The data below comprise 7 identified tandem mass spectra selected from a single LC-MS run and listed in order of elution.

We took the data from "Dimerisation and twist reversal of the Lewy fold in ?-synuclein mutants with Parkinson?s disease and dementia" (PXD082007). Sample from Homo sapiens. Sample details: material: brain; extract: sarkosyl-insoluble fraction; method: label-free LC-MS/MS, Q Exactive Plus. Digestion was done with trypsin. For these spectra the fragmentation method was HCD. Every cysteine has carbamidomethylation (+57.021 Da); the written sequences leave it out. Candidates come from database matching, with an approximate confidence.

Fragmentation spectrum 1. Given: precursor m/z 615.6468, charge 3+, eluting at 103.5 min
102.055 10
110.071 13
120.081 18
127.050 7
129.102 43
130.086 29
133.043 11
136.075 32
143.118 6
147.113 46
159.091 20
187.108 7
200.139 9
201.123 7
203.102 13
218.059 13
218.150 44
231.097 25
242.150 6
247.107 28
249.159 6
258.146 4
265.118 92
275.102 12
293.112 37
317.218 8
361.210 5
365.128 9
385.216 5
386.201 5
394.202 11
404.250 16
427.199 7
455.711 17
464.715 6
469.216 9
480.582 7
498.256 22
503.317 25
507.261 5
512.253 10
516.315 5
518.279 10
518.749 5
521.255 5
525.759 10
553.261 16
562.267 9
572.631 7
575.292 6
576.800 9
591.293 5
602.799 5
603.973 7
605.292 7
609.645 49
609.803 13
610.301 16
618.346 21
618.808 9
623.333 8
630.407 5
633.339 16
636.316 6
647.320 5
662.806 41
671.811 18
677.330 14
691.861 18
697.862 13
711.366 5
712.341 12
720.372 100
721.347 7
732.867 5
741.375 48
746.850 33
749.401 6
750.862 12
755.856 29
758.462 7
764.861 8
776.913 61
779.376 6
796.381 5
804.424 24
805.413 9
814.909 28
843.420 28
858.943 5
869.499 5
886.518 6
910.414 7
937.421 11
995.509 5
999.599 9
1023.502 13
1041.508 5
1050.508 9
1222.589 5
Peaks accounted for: 147.113 [y1 +K], 218.150 [y2 +A], 317.218 [y3 +V], 404.250 [y4 +S], 503.317 [y5 +V], 618.346 [y6 +D], 804.424 [y7 +W], 623.333 [y11²⁺], 691.861 [y12²⁺ +H], 720.372 [y13²⁺ +G], 480.582 [y13³⁺], 776.913 [y14²⁺ +I], 518.279 [y14³⁺], 572.631 [y15³⁺ +Y], 293.112 [b2 +EY], 464.715 [b8²⁺], 1041.508 [b9 +I], 521.255 [b9²⁺], 671.811 [b11²⁺ +WD], 721.347 [b12²⁺ +V], 764.861 [b13²⁺ +S], 129.102 [y1-H2O], 130.086 [y1-NH3], 200.139 [y2-H2O], 201.123 [y2-NH3], 394.202 [y7-NH3²⁺], 711.366 [y13-H2O²⁺], 275.102 [b2-H2O], 427.199 [b7-H2O²⁺], 910.414 [b8-H2O], 455.711 [b8-H2O²⁺], 1023.502 [b9-H2O], 512.253 [b9-H2O²⁺], 605.292 [b10-H2O²⁺], 662.806 [b11-H2O²⁺], 712.341 [b12-H2O²⁺], 755.856 [b13-H2O²⁺], 102.055 [a1], 265.118 [a2], 609.645 [precursor-H2O³⁺], 187.108 [int. VS], 258.146 [int. SVA], 110.071 [immonium H], 136.075 [immonium Y], 159.091 [immonium W]
Assignment: EYIGHRDGIWDVSVAK (secure, 99%)
Chemical formula: C83H125N23O25; Calculated mass: 1843.9217 Da; Mass error: -1.7 ppm; Bonds covered: 13 of 15; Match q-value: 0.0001; Source protein: WD repeat-containing protein 37 (WDR37, Q9Y2I8); Protein positions: 151-166; Observed mass: 1843.919 Da; Order not fixed by the main ion series: R6-G8

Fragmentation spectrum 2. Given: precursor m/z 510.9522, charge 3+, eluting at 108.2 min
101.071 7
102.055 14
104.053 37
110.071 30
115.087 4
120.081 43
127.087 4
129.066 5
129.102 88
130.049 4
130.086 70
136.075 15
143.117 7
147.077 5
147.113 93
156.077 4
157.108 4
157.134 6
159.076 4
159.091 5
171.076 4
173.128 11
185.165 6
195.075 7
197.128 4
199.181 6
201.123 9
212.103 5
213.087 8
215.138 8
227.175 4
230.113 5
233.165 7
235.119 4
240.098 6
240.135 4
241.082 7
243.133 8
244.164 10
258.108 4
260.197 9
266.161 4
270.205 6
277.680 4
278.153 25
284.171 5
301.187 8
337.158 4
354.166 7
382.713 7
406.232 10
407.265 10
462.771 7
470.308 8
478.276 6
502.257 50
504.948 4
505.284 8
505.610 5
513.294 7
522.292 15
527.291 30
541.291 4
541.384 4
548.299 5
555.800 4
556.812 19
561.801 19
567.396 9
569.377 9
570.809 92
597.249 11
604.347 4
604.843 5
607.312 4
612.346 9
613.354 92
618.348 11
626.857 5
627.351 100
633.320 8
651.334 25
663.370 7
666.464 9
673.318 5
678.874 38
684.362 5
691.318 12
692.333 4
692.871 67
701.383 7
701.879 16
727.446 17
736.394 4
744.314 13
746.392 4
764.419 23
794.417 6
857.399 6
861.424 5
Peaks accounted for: 147.113 [y1 +K], 278.153 [y2 +M], 607.312 [y5 +ESL], 277.680 [b4²⁺], 406.232 [b6²⁺ +QE], 462.771 [b7²⁺ +L], 527.291 [b8²⁺ +E], 570.809 [b9²⁺ +S], 627.351 [b10²⁺ +L], 692.871 [b11²⁺ +M], 129.102 [y1-H2O], 130.086 [y1-NH3], 678.874 [y11-H2O²⁺], 561.801 [b9-H2O²⁺], 618.348 [b10-H2O²⁺], 684.362 [b11-NH3²⁺], 504.948 [precursor-H2O³⁺], 173.128 [int. SL-CO], 201.123 [int. SL], 215.138 [int. EL-CO], 230.113 [int. QE-CO], 240.098 [int. QE-H2O], 243.133 [int. EL], 258.108 [int. QE], 101.071 [immonium Q], 102.055 [immonium E], 104.053 [immonium M]
Assignment: RQLRQELESLMK (secure, 99%)
Chemical formula: C64H115N21O20S; Calculated mass: 1529.8348 Da; Mass error: -0.0 ppm; Bonds covered: 7 of 11; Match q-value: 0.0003; Source protein: Leucine zipper putative tumor suppressor 1 (LZTS1, Q9Y250); Protein positions: 343-354; Observed mass: 1529.835 Da; Order not fixed by the main ion series: R1-R4, Q5-E6

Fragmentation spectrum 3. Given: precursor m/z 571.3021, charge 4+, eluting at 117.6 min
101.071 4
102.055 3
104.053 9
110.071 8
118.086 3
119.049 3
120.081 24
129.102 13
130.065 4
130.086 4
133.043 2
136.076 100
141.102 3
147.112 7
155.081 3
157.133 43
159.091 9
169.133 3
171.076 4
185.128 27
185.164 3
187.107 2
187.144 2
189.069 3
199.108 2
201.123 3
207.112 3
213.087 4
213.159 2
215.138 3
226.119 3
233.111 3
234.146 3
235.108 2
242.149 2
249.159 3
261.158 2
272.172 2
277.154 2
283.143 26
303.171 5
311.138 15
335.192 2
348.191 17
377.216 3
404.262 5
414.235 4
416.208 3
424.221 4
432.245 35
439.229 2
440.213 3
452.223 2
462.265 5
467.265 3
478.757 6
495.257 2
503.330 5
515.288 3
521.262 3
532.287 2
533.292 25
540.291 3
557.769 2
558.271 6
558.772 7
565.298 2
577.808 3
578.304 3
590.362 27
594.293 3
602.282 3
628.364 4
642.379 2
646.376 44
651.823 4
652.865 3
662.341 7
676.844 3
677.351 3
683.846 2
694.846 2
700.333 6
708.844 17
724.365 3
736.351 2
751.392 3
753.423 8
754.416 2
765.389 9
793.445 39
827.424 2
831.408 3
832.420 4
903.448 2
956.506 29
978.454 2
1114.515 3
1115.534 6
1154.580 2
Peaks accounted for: 147.112 [y1 +K], 404.262 [y3 +TR], 503.330 [y4 +V], 590.362 [y5 +S], 753.423 [y6 +Y], 377.216 [y6²⁺], 652.865 [y11²⁺], 978.454 [b8], 602.282 [b10²⁺ +PQ], 651.823 [b11²⁺ +V], 708.844 [b12²⁺ +N], 765.389 [b13²⁺ +I], 129.102 [y1-H2O], 130.086 [y1-NH3], 700.333 [b12-NH3²⁺], 439.229 [int. PQVN], 101.071 [immonium Q], 104.053 [immonium M], 110.071 [immonium H], 136.076 [immonium Y], 159.091 [immonium W]
Assignment: WSVHIAM(+15.99)HPQVNIYSVTRK (secure, 98%)
Chemical formula: C103H160N30O27S; Calculated mass: 2281.1790 Da; Mass error: +0.1 ppm; Bonds covered: 9 of 18; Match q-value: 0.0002; Source protein: Fascin (FSCN1, Q16658); Protein positions: 132-150; Observed mass: 2281.179 Da; Order not fixed by the main ion series: W1-H8, P9-Q10, T17-R18

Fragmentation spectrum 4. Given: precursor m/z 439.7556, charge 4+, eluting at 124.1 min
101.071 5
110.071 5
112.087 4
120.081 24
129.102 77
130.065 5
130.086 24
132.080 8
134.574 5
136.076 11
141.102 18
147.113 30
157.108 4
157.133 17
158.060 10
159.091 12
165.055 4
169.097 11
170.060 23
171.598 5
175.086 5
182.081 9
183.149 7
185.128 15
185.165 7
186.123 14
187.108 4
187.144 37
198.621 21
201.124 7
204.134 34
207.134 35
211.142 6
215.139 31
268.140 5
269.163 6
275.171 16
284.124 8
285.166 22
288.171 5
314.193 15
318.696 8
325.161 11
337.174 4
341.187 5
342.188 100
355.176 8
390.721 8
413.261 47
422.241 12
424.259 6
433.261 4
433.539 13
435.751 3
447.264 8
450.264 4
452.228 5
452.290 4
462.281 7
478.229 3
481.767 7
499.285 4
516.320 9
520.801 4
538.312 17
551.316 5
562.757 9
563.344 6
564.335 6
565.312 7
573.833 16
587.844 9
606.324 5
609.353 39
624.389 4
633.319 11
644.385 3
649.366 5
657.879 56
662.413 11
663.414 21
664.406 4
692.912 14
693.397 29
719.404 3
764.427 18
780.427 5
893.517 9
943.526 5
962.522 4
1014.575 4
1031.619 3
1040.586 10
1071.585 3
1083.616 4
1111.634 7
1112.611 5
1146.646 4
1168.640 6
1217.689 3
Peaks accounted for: 147.113 [y1 +K], 478.229 [y4 +EMA], 606.324 [y5 +K], 719.404 [y6 +L], 424.259 [y7²⁺ +K], 962.522 [y8 +D], 481.767 [y8²⁺], 538.312 [y9²⁺ +I], 587.844 [y10²⁺ +V], 644.385 [y11²⁺ +L], 692.912 [y12²⁺ +P], 462.281 [y12³⁺], 129.102 [y1-H2O], 130.086 [y1-NH3], 201.124 [y2-NH3], 355.176 [b3-NH3], 452.228 [b4-NH3], 564.335 [b5-H2O], 565.312 [b5-NH3], 159.091 [immonium W]
Assignment: WGKPLVIDKLKEMAK (probable, 90%)
Chemical formula: C82H138N20O20S; Calculated mass: 1755.0117 Da; Mass error: -10.5 ppm; Bonds covered: 10 of 14; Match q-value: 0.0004; Source protein: Acyl-CoA dehydrogenase family member 11 (ACAD11, Q709F0); Protein positions: 415-429; Observed mass: 1754.993 Da; Order not fixed by the main ion series: W1-K3, E12-A14
Likely interfering peptide: RQGVPADQLRVIFAGK/4 at m/z 439.50, with 204.134 [y2], 275.171 [y3], 285.166 [b2], 342.188 [b3], 422.241 [y4], 1217.689 [y11]

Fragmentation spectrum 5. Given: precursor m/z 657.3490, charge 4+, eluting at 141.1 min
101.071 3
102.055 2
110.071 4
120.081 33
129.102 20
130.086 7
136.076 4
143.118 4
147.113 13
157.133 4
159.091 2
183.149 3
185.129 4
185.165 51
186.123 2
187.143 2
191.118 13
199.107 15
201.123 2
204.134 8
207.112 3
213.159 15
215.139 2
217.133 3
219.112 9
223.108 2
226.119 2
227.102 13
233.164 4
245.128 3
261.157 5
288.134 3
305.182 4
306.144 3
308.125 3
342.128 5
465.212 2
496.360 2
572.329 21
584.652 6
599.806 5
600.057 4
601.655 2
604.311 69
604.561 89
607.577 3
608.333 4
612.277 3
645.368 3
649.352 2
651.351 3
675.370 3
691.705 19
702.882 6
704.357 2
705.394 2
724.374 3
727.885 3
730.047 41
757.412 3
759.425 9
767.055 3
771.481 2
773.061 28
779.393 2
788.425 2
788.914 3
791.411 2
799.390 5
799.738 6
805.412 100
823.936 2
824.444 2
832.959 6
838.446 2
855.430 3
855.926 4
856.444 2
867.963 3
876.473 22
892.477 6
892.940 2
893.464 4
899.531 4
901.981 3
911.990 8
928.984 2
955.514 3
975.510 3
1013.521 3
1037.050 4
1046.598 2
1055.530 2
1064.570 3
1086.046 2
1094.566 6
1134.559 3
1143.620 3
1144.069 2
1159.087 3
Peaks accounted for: 147.113 [y1 +K], 204.134 [y2 +G], 305.182 [y3 +T], 465.212 [y4 +C], 612.277 [y5 +F], 838.446 [y7 +LI], 675.370 [y11²⁺], 788.425 [y13²⁺ +PE], 823.936 [y14²⁺ +A], 901.981 [y15²⁺ +R], 601.655 [y15³⁺], 1037.050 [y19²⁺], 691.705 [y19³⁺], 1094.566 [y20²⁺ +D], 730.047 [y20³⁺], 1159.087 [y21²⁺ +E], 773.061 [y21³⁺], 805.412 [y22³⁺ +P], 604.311 [y22⁴⁺], 213.159 [b2 +VI], 129.102 [y1-H2O], 130.086 [y1-NH3], 186.123 [y2-H2O], 928.984 [y16-NH3²⁺], 1086.046 [y20-NH3²⁺], 185.165 [a2], 199.107 [int. PE-CO], 227.102 [int. PE], 233.164 [int. IF-CO], 261.157 [int. IF], 342.128 [int. PED], 101.071 [immonium Q], 102.055 [immonium E], 120.081 [immonium F], 604.561 [y22⁴⁺ isotope], 824.444 [y14²⁺ isotope]
Assignment: VIPEDGAAARAPEQVQRLIFCTGK (secure, 99%)
Chemical formula: C114H188N34O35S; Calculated mass: 2625.3697 Da; Mass error: -1.1 ppm; Bonds covered: 14 of 23; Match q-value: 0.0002; Source protein: 2-oxoglutarate dehydrogenase-like, mitochondrial (OGDHL, Q9ULD0); Protein positions: 870-893; Observed mass: 2625.367 Da; Order not fixed by the main ion series: V1-I2, G6-A9, P12-E13, Q14-R17

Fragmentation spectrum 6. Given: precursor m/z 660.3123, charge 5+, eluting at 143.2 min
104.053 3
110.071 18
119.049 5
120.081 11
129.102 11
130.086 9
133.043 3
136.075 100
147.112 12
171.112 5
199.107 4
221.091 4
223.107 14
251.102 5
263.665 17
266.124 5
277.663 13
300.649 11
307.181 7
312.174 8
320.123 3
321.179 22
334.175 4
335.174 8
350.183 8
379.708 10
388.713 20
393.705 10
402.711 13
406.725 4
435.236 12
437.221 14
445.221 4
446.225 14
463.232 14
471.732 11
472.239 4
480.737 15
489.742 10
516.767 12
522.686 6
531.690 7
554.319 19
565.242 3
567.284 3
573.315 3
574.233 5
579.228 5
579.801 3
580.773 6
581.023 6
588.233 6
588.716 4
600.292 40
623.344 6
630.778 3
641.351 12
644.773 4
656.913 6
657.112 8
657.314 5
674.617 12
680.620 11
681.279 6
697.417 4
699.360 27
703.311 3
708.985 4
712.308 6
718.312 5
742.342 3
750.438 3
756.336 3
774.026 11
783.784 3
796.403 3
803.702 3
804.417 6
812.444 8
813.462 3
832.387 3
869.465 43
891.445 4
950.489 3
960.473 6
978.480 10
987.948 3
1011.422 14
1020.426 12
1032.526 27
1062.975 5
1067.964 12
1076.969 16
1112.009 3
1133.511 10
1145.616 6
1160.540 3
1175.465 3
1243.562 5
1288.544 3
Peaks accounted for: 147.112 [y1 +K], 335.174 [y3 +GM], 463.232 [y4 +Q], 600.292 [y5 +H], 300.649 [y5²⁺], 699.360 [y6 +V], 350.183 [y6²⁺], 812.444 [y7 +L], 406.725 [y7²⁺], 869.465 [y8 +G], 435.236 [y8²⁺], 1032.526 [y9 +Y], 516.767 [y9²⁺], 1145.616 [y10 +L], 573.315 [y10²⁺], 567.284 [y15³⁺], 987.948 [y17²⁺ +CD], 1112.009 [y19²⁺ +TF], 1160.540 [y20²⁺ +P], 774.026 [y20³⁺], 554.319 [b4], 277.663 [b4²⁺], 641.351 [b5 +S], 321.179 [b5²⁺], 804.417 [b6 +Y], 402.711 [b6²⁺], 891.445 [b7 +S], 446.225 [b7²⁺], 978.480 [b8 +S], 489.742 [b8²⁺], 742.342 [b12²⁺], 1020.426 [b17²⁺], 680.620 [b17³⁺], 1076.969 [b18²⁺ +L], 718.312 [b18³⁺], 1133.511 [b19²⁺ +L], 1243.562 [b21²⁺ +YG], 129.102 [y1-H2O], 130.086 [y1-NH3], 445.221 [y4-H2O], 623.344 [b5-H2O], 312.174 [b5-H2O²⁺], 393.705 [b6-H2O²⁺], 437.221 [b7-H2O²⁺], 960.473 [b8-H2O], 480.737 [b8-H2O²⁺], 1011.422 [b17-H2O²⁺], 1067.964 [b18-H2O²⁺], 950.489 [a8], 656.913 [precursor-NH3⁵⁺], 171.112 [int. GL], 199.107 [int. PT], 221.091 [int. YG], 223.107 [int. SY-CO], 251.102 [int. SY], 266.124 [int. HQ], 334.175 [int. LYG], 104.053 [immonium M], 110.071 [immonium H], 120.081 [immonium F], 133.043 [immonium C(cam)], 136.075 [immonium Y], 657.112 [precursor-NH3⁵⁺ isotope], 657.314 [precursor-NH3⁵⁺ 2nd isotope]
Assignment: FRLHSYSSPTFCDHCGSLLYGLVHQGMK (secure, 99%)
Chemical formula: C146H217N41O41S3; Calculated mass: 3296.5318 Da; Mass error: -2.0 ppm; Bonds covered: 19 of 27; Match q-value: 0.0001; Source protein: Protein kinase C gamma type (PRKCG, P05129); Protein positions: 103-130; Observed mass: 3296.525 Da; Order not fixed by the main ion series: F1-H4, T10-F11, H14-S17, G26-M27

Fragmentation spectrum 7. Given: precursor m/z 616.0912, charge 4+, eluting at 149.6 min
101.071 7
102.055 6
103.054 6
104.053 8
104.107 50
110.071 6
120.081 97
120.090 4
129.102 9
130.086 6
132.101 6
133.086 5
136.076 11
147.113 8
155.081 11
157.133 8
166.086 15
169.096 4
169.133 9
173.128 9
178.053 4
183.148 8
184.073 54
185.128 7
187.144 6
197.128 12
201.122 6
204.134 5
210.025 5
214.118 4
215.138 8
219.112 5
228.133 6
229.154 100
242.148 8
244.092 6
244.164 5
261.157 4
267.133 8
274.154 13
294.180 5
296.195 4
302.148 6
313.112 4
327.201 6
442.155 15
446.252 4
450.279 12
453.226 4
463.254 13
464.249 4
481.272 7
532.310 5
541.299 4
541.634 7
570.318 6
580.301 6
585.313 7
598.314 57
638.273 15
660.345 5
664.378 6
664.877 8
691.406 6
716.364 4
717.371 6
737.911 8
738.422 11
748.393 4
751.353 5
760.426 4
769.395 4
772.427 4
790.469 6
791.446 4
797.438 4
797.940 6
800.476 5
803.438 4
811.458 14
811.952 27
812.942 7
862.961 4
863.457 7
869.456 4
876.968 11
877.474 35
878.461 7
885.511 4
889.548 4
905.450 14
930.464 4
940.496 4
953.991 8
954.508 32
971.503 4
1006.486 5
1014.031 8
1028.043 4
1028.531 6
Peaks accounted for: 147.113 [y1 +K], 905.450 [y8], 453.226 [y8²⁺], 1006.486 [y9 +T], 660.345 [y12²⁺ +SLL], 464.249 [y13³⁺ +A], 769.395 [y14²⁺ +F], 242.148 [b2 +IQ], 570.318 [b6], 811.458 [b8 +LQ], 129.102 [y1-H2O], 130.086 [y1-NH3], 201.122 [y2-NH3], 101.071 [immonium Q], 120.081 [immonium F]
Assignment: IQASGILQLFASLLTPQSSCKAK (probable, 90%)
Chemical formula: C109H185N29O33S; Calculated mass: 2460.3410 Da; Mass error: -2.2 ppm; Bonds covered: 9 of 22; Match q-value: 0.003; Source protein: Rap1 GTPase-GDP dissociation stimulator 1 (RAP1GDS1, P52306); Protein positions: 45-67; Observed mass: 2460.336 Da; Order not fixed by the main ion series: I1-Q2, A3-I6, L7-Q8, S12-L14, P16-A22